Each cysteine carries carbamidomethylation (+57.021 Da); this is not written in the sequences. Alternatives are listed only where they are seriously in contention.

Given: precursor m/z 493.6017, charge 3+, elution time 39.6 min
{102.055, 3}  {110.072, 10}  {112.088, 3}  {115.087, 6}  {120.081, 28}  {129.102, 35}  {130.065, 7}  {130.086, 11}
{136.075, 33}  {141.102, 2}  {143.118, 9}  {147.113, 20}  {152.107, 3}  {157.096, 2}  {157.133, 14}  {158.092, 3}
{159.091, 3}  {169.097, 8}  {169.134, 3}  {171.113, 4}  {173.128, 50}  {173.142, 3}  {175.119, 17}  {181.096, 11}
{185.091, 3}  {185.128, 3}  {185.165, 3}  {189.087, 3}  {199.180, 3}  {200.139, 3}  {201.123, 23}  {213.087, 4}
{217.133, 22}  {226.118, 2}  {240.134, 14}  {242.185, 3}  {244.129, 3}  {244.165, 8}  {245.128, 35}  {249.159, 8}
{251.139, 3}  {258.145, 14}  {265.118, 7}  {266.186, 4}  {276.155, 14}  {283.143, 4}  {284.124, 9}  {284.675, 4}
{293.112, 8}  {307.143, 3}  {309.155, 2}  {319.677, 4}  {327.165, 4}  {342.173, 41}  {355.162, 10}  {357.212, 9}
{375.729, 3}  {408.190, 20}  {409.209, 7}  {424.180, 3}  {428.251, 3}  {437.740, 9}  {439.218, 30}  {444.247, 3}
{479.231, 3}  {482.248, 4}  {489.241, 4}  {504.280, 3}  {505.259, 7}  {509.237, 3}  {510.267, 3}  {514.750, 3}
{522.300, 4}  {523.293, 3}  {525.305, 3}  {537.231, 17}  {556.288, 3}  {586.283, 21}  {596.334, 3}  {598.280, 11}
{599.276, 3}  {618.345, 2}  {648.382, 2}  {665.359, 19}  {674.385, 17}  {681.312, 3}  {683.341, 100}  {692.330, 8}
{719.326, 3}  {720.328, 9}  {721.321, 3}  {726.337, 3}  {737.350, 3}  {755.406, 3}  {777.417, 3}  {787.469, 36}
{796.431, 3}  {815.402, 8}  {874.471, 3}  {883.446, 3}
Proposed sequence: IKDPAASLPFYEK
Estimated probability: 0.99
PTMs: none
Mass error: +1.1 ppm
Cleavages seen: 10 of 12
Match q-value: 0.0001
Protein: Lactoylglutathione lyase (TGGT1_248400, S7V0K3)
Protein's organism: Toxoplasma gondii
Measured neutral mass: 1477.783 Da
Labelled peaks: 102.055 [immonium E], 120.081 [immonium F], 129.102 [y1-H2O], 130.086 [y1-NH3], 136.075 [immonium Y], 147.113 [y1], 240.134 [internal PAA], 242.185 [b2], 258.145 [y2-H2O], 276.155 [y2], 284.124 [internal DPA], 327.165 [internal PAAS], 342.173 [y5++], 355.162 [internal DPAA], 357.212 [b3], 408.190 [internal PFY], 439.218 [y3], 525.305 [b5], 537.231 [internal PFYE], 586.283 [y4], 596.334 [b6], 665.359 [b7-H2O], 683.341 [y5], 796.431 [y6], 883.446 [y7]

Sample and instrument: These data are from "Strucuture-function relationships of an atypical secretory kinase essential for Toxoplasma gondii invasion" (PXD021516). The analysed material came from Toxoplasma gondii GT1. Toxoplasma gondii tachyzoites with the rhoptry kinase RON13 knocked down were compared with parental parasites. RON4 was immunoprecipitated and analysed by mass spectrometry to study the RON complex. The study aims to show how RON13 affects phosphorylation and invasion. Protease used: trypsin. Mass spectrometer: Q Exactive Plus.